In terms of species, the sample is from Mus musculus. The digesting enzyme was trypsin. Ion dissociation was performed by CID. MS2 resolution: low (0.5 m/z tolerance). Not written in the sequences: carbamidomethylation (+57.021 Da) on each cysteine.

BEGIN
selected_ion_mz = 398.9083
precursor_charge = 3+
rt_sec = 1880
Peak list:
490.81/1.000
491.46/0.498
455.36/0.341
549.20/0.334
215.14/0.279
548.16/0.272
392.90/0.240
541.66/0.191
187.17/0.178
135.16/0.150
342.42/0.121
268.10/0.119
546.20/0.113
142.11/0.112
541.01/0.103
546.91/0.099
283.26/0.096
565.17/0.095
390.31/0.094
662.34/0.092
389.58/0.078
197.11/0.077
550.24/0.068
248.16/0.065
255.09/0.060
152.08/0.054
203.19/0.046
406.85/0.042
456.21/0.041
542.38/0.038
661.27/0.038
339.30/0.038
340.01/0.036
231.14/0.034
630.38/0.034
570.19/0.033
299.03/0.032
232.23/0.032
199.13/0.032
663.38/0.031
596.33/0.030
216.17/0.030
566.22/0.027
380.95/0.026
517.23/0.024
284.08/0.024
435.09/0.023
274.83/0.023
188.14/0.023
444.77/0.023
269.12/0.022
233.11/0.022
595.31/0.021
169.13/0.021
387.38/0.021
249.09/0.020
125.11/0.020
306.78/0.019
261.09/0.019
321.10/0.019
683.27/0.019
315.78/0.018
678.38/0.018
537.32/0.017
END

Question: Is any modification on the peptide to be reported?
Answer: Yes. Modification entry: a heavy SILAC label on K5 and a heavy SILAC label on K11.

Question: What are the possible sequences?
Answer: LTAPK[+6.0201]IPEGEK[+6.0201]
Reliability: 99%
Runners-up: none found

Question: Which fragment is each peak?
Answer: 339.30: y3 | 565.17: y5 | 283.26: y5^2+ | 678.38: y6 | 406.85: y7^2+ | 455.36: y8^2+ | 490.81: y9^2+ | 541.66: y10^2+ | 215.14: b2 | 517.23: b5 | 630.38: b6 | 135.16: y1-H2O | 197.11: b2-H2O | 268.10: b3-H2O | 187.17: a2 | 392.90: precursor-H2O^3+ | 566.22: y5 isotope

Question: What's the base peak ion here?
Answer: m/z: 490.81 | Ion: y9^2+ | Description: the last 9 residues (APKIPEGEK), charge 2+